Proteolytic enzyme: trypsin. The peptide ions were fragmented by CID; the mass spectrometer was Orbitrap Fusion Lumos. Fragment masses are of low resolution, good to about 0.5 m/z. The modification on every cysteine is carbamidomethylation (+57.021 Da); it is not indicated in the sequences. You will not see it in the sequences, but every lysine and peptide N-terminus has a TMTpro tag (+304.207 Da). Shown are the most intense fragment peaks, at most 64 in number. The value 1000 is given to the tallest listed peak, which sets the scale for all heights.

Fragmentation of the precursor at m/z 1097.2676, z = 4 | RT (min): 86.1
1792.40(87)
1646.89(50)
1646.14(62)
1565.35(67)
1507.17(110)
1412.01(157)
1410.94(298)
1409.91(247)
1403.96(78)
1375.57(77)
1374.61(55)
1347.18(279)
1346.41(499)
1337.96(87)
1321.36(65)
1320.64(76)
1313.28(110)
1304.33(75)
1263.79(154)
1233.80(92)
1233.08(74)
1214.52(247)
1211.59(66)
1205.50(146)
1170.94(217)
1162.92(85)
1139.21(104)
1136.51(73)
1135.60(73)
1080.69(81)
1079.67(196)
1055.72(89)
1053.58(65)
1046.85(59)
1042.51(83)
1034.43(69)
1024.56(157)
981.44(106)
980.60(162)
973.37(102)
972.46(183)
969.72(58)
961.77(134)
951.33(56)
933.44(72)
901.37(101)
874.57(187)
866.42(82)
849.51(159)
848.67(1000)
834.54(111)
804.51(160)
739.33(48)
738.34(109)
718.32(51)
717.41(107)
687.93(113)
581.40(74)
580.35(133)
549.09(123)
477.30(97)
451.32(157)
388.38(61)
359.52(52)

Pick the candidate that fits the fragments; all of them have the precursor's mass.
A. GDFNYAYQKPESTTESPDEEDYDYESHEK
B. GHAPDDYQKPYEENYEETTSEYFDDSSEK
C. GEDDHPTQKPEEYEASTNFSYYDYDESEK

Candidate A. b and y ion matches: 30 for A, 5 for B and 3 for C.

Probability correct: 0.99
Interpreted peaks: 451.32 is y1 | 580.35 is y2 | 717.41 is y3 | 804.51 is y4 | 933.44 is y5 | 1211.59 is y7 | 1374.61 is y8 | 687.93 is y8 2+ | 874.57 is y11 2+ | 980.60 is y13 2+ | 1139.21 is y16 2+ | 1233.08 is y18 2+ | 1346.41 is y20 2+ | 1162.92 is y24 3+ | 477.30 is b2 | 738.34 is b4 | 901.37 is b5 | 972.46 is b6 | 1135.60 is b7 | 848.67 is b9 2+ | 961.77 is b11 2+ | 1055.72 is b13 2+ | 1170.94 is b15 2+ | 1214.52 is b16 2+ | 1507.17 is b21 2+ | 1375.57 is b19-H2O 2+ | 1079.67 is y15-H2O 2+ or y6-NH3 | 718.32 is y3 13C | 739.33 is b4 13C | 973.37 is b6 13C